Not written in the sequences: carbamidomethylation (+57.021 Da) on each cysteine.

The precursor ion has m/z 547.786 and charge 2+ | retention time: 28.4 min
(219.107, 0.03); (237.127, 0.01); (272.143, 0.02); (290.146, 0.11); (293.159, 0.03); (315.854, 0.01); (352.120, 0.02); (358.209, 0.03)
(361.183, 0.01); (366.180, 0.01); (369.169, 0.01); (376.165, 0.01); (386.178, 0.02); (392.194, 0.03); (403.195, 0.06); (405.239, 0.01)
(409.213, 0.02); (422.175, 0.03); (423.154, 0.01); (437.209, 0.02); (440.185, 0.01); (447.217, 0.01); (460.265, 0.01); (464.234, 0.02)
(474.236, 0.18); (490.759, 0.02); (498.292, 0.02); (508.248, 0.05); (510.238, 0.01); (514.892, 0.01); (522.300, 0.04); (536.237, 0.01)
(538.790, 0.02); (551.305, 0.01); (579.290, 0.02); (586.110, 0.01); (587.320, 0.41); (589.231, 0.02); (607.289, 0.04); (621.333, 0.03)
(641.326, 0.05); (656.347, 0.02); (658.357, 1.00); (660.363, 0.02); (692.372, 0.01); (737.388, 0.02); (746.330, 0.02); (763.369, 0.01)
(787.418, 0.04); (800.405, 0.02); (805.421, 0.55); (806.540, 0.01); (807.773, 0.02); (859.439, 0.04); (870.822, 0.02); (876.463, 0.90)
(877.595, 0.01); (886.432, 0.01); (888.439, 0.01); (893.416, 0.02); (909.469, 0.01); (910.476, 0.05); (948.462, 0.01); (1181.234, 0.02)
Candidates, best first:
1. AFAFALANNR, probability 99%
Modified residues: none
Elemental formula: C50H75N15O13
Intensity explained: 79%
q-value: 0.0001
From protein: Isocitrate dehydrogenase [NAD] subunit 1, mitochondrial (PDIGIT_LOCUS15233, A0A9W4UTF7)
Location: 201-210
Neutral mass: 1093.557 Da
Cleavage: one end was not made by the enzyme
Matched peaks: y(3) at 403.195, y(4) at 474.236, y(5) at 587.320, y(6) at 658.357, y(7) at 805.421, y(8) at 876.463, b(2) at 219.107, b(3) at 290.146, b(4) at 437.209, b(5) at 508.248, b(6) at 621.333, b(7) at 692.372, y(3)-NH3 at 386.178, y(6)-NH3 at 641.326, y(8)-NH3 at 859.439, internal FAF at 366.180

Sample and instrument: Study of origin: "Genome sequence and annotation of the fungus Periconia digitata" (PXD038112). organism=Periconia digitata. The proteins underwent trypsin digestion. The spectra were recorded on timsTOF Pro.